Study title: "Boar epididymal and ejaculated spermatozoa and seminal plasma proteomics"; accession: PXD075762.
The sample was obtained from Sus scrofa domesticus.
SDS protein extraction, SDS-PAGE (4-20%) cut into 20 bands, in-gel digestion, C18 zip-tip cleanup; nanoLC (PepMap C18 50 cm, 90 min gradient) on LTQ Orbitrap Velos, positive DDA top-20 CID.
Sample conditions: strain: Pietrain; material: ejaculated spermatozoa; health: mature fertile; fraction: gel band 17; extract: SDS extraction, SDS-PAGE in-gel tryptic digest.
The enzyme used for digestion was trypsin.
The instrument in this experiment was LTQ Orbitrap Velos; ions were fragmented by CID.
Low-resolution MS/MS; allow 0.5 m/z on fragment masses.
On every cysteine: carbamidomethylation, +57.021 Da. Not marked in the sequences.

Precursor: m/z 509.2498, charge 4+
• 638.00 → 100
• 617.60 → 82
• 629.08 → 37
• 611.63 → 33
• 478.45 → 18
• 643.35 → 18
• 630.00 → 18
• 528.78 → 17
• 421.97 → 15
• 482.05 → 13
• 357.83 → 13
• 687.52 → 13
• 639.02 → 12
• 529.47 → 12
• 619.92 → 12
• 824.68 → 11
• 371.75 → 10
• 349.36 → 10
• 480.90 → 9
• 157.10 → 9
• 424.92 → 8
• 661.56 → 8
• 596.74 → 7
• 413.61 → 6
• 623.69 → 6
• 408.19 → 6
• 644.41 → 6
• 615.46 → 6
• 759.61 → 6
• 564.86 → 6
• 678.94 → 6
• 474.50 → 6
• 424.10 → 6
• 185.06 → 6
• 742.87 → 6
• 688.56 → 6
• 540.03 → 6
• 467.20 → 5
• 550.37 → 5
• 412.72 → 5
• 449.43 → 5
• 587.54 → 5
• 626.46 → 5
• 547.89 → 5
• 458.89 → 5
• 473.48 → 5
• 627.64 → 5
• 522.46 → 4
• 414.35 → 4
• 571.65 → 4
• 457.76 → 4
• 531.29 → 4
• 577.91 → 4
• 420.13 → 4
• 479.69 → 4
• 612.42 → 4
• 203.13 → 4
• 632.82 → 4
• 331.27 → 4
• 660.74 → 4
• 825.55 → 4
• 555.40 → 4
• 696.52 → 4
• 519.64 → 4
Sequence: ALTTNCVW(diox)TIEM(ox)KPGHK
Confidence in the match: 0.70
Could also be: ALTTNCVW(diox)TIEMKP(ox)GHK 0.20
Measured neutral mass: 2032.970 Da
Peak labels (best match): a2 at 157.10, b2 at 185.06, y7^2 at 421.97, y8^2 at 478.45, b8-H2O^2 at 480.90, y9^2 at 528.78, y15^3 at 617.60, y10-H2O^2 at 629.08, y10^2 at 638.00, b6-H2O at 643.35, b6-H2O M+1 at 644.41, y11^2 at 687.52, y13^2 at 824.68